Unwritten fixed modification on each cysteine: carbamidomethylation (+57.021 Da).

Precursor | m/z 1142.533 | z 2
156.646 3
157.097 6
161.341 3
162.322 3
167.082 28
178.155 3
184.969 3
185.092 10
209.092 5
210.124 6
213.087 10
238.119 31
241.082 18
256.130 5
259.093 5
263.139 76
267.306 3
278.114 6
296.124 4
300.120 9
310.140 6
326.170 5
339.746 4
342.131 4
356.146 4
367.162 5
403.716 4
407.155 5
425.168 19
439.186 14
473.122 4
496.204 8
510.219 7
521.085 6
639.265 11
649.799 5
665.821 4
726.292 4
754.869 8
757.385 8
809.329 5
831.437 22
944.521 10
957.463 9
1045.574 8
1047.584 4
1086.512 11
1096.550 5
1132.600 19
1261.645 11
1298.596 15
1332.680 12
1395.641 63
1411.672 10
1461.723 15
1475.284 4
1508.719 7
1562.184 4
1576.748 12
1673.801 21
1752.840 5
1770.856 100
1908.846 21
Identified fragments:
- y2, 263.14
- y7, 831.44
- y8, 944.52
- y9, 1045.57
- y10, 1132.60
- y11, 1261.65
- y12, 1332.68
- y13, 1461.72
- y14, 1576.75
- y15, 1673.80
- y16, 1770.86
- b2, 259.09
- b3, 356.15
- b18, 1908.85
- y16-H2O, 1752.84
- b2-H2O, 241.08
- b4-H2O, 425.17
- b5-H2O, 496.20
- int(PS-CO), 157.10
- int(PS-H2O), 167.08
- int(PS), 185.09
- int(PD), 213.09
- int(PSA-H2O), 238.12
- int(PSA), 256.13
- int(SPD), 300.12
- int(PPD), 310.14
- int(PDL), 326.17
- int(PDE), 342.13
- int(PPDE), 439.19
- int(PPDEA), 510.22
- int(PPDEAE), 639.27
Ranking:
- (ac)-SEPSAPPDEAESTIRSPDLPF, 99%
Modifications: acetylation on the N-terminus
Chemical formula: C99H150N24O38
Bond coverage: 14 of 20
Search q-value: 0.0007
Precursor neutral mass: 2283.051 Da

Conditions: The sample analysed here came from Caenorhabditis elegans. Recorded for this sample: strain: syp-4::ha(ie29); gfp::cosa-1(meIs8); genotype: HA-tagged SYP-4, GFP-tagged COSA-1; material: meiotic nuclei from germline; time: young adult (48 hours after L1); medium: peptone-enriched nematode growth medium with E. coli OP50; treatment: bait: anti-HA antibody (SYP-4::HA); extract: anti-HA immunoprecipitation, in-gel digestion. The protein sample was treated with chymotrypsin for digestion.